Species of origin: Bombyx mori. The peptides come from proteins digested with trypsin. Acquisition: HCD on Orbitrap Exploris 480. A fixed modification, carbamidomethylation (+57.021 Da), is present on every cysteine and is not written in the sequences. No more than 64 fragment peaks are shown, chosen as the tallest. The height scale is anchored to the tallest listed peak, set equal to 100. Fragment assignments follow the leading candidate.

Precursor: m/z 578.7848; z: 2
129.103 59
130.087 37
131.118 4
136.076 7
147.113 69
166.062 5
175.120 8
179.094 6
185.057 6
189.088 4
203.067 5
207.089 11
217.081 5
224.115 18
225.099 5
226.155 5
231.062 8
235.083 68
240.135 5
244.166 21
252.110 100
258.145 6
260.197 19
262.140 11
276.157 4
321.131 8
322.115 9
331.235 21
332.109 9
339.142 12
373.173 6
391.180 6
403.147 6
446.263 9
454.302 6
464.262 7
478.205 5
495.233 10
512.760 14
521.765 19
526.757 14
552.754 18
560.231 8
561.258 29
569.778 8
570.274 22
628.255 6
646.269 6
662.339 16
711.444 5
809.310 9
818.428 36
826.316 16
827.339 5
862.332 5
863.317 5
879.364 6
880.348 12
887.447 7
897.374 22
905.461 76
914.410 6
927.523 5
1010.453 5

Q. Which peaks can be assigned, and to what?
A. 147.113 y(1) +K; 260.197 y(2) +L; 331.235 y(3) +A; 446.263 y(4) +D; 662.339 y(6) +SE; 818.428 y(8) +GV; 905.461 y(9) +S; 521.765 y(10)++ +H; 252.110 b(2) +NH; 339.142 b(3) +S; 495.233 b(5) +GV; 897.374 b(9); 1010.453 b(10) +L; 129.103 y(1)-H2O; 130.087 y(1)-NH3; 887.447 y(9)-H2O; 512.760 y(10)-H2O++; 235.083 b(2)-NH3; 321.131 b(3)-H2O; 322.115 b(3)-NH3; 478.205 b(5)-NH3; 809.310 b(8)-NH3; 879.364 b(9)-H2O; 880.348 b(9)-NH3; 224.115 a(2); 569.778 parent-H2O++; 570.274 parent-NH3++; 189.088 SE-CO internal; 207.089 HS-H2O internal; 217.081 SE internal; 225.099 HS internal; 332.109 SED internal; 373.173 GVSE internal; 403.147 SEDA internal

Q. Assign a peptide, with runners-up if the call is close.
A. NHSGVSEDALK - 99%

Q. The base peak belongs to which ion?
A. m/z 252.110 is assigned as b(2), that is, the first 2 residues (NH), charge 1+.